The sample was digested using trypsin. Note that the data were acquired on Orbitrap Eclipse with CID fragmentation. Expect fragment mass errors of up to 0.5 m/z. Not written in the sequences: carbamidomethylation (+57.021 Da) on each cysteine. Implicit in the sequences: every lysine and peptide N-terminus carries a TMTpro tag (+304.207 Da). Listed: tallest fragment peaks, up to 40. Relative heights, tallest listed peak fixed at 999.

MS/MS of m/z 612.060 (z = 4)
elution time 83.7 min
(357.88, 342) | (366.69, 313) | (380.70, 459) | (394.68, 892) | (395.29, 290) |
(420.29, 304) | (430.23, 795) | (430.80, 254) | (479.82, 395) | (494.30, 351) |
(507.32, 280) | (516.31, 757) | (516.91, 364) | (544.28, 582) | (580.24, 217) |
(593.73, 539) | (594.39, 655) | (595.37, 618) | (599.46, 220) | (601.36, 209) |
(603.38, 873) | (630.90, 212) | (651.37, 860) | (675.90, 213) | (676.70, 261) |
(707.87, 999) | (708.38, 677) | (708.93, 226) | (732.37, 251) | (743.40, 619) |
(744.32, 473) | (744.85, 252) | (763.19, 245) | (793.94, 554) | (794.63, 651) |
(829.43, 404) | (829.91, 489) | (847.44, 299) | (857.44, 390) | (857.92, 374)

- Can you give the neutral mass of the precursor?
  Neutral mass = 4 × (m/z − 1.00728) = 2444.211 Da.

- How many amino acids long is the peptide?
  It contains 19 residues.

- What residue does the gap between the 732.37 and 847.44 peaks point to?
  With a residue mass of 115.03, aspartate (D) matches the gap of 115.07.

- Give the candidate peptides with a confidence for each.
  {"DCAHAVEVLDALDHTAFTR": "secure"}

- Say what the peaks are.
  y4 (494.30) | y6 (732.37) | y7 (847.44) | y9(2+) (516.31) | y13(2+) (744.85) | y14(2+) (793.94) | y15(2+) (829.91) | b1 (420.29) | b2 (580.24) | b3 (651.37) | b4(2+) (394.68) | b5(2+) (430.23) | b6(2+) (479.82) | b7(2+) (544.28) | b10(2+) (707.87) | b11(2+) (743.40) | b13(2+) (857.44) | y9-H2O(2+) (507.32)

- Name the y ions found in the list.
  y4, y6, y7, y9, y13, y14 and y15.

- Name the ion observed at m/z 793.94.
  You are looking at y14(2+) at m/z 793.94, which corresponds to the last 14 residues (VEVLDALDHTAFTR), charge 2+.

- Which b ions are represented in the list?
  b1, b2, b3, b4, b5, b6, b7, b10, b11 and b13.